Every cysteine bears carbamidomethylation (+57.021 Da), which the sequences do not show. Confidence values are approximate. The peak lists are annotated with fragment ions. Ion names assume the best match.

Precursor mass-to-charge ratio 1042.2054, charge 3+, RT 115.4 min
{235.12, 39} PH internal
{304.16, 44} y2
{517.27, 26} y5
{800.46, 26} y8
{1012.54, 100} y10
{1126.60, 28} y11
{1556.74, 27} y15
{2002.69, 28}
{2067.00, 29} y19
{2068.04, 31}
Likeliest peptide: GDASVGFVLLVPHYLAETENPDAVIAAAER, probability 0.60

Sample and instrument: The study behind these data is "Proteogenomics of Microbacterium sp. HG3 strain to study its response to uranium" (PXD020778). Sample species: Microbacterium sp. Sample conditions: strain: HG3. Enzymatic digestion was performed using trypsin. Mass spectrometer used: Q Exactive HF.